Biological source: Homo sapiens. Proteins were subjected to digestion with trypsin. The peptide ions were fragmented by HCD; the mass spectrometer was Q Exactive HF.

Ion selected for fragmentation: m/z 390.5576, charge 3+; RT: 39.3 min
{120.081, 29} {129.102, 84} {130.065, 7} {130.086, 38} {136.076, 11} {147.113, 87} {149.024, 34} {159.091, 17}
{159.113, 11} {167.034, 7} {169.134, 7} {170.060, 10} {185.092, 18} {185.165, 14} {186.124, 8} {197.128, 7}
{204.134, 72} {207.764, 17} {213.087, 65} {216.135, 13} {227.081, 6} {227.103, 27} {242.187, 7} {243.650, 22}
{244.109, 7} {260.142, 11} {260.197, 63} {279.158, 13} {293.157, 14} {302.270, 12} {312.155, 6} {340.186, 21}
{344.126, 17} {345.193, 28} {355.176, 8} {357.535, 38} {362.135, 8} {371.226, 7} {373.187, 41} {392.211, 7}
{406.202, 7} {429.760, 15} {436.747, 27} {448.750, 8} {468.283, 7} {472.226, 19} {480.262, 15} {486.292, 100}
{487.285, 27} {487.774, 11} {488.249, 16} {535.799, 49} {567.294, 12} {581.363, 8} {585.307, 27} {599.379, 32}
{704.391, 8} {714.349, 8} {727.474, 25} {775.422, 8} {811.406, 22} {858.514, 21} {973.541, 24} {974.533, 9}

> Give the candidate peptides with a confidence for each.
VPDMKLPEIK
Posterior probability: 99%
Other contenders: nothing close

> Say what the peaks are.
147.113: y1; 260.197: y2; 486.292: y4; 243.650: y4^2+; 599.379: y5; 727.474: y6; 858.514: y7; 429.760: y7^2+; 973.541: y8; 535.799: y9^2+; 357.535: y9^3+; 197.128: b2; 312.155: b3; 129.102: y1-H2O; 130.086: y1-NH3; 242.187: y2-H2O; 371.226: y3-H2O; 468.283: y4-H2O; 581.363: y5-H2O; 169.134: a2; 340.186: internal-LPE; 344.126: internal-PDM; 472.226: internal-PDMK; 585.307: internal-PDMKL